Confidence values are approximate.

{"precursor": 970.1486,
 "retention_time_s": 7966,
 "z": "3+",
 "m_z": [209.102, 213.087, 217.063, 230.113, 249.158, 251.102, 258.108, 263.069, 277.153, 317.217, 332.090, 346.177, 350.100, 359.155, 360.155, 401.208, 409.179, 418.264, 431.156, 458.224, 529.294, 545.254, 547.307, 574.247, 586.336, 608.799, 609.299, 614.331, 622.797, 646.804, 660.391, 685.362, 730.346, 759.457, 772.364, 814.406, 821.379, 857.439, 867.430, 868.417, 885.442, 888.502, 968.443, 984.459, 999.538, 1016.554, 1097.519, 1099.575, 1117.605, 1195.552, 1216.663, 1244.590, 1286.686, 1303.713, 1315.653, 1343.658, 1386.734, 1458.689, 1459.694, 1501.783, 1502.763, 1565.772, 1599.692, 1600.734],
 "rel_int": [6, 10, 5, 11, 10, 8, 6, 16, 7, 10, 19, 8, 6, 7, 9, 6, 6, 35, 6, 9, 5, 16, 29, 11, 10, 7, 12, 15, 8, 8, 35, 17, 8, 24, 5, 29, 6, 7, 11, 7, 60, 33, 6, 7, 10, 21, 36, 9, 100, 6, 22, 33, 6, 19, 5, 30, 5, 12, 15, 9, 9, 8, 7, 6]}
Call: YLSIHAEAPDFVDM(ox)SVTQEVLETGIK (secure, 99%)
Elemental formula: C129H202N30O44S; Monoisotopic mass: 2907.4212 Da; Precursor mass error: +1.0 ppm; Explained intensity: 82%; Backbone bonds with an ion: 19 of 25; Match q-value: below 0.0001; From protein: ATP synthase subunit beta (Q6PTH6); Residues: 86-111; Organism: Mytilus edulis; Precursor neutral mass: 2907.424 Da; Residues the ladder does not order: Y1-L2, S3-H5, P9-D10, G24-K26
Peak labels: 209.10 -> HA internal, 213.09 -> PD internal, 230.11 -> TQ internal, 249.16 -> a(2), 258.11 -> QE internal, 263.07 -> DM(ox) internal, 277.15 -> b(2), 317.22 -> y(3), 332.09 -> DM(ox)S-H2O internal, 346.18 -> b(3)-H2O, 350.10 -> DM(ox)S internal, 359.16 -> TQE internal, 360.16 -> PDF internal, 409.18 -> HAEA internal, 418.26 -> y(4), 458.22 -> VTQE internal, 529.29 -> y(5)-H2O, 547.31 -> y(5), 574.25 -> PDFVD internal, 586.34 -> a(5), 614.33 -> b(5), 622.80 -> b(11) 2+, 660.39 -> y(6), 685.36 -> b(6), 759.46 -> y(7), 814.41 -> b(7), 867.43 -> b(8)-H2O, 885.44 -> b(8), 888.50 -> y(8), 999.54 -> y(9)-NH3, 1016.55 -> y(9), 1097.52 -> b(10), 1117.61 -> y(10), 1216.66 -> y(11), 1244.59 -> b(11), 1286.69 -> y(12)-NH3, 1303.71 -> y(12), 1343.66 -> b(12), 1386.73 -> y(13)-CH4SO, 1458.69 -> b(13), 1459.69 -> b(13) M+1, 1565.77 -> y(14)

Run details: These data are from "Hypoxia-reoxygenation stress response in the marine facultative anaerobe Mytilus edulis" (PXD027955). Organism: Mytilus edulis. Recorded for this sample: material: digestive gland mitochondria; extract: phosphoprotein enrichment; treatment: normoxic control. Digestion protease: trypsin. Instrument = Q Exactive.